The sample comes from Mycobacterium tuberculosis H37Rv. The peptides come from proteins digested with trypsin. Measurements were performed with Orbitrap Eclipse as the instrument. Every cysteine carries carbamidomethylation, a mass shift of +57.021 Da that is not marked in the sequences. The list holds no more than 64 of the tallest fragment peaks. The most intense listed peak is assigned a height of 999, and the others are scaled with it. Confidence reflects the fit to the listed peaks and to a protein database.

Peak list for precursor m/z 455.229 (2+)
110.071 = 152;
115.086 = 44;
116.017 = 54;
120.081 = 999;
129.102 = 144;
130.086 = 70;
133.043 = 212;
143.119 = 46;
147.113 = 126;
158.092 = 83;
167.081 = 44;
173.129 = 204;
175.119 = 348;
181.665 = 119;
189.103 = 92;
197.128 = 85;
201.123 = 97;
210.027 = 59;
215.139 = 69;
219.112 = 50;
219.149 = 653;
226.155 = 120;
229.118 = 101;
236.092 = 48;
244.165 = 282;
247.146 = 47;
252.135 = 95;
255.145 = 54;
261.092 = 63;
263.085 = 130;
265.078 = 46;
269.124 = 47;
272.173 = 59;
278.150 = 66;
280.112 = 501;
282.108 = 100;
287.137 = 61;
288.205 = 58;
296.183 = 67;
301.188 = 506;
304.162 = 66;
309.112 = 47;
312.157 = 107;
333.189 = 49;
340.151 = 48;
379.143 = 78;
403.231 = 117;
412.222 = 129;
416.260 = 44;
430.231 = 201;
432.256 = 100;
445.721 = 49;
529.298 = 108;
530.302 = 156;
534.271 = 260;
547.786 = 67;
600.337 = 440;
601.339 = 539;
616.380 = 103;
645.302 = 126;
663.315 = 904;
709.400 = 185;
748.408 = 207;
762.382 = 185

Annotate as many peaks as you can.
Imm-F = 120.08, y5 = 663.32, a2 = 219.15, y1 = 175.12, y4 = 534.27, y6 = 762.38, y5-H2O = 645.30, y3 = 403.23, y1-NH3 = 158.09, y2 = 304.16, y2-NH3 = 287.14, b2 = 247.15

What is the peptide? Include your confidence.
FVEMVER 0.99

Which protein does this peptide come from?
Transcription-repair-coupling factor (mfd, P9WMQ5), residues 534 to 540.

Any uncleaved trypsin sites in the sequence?
It has none.

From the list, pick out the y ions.
y1, y2, y3, y4, y5 and y6.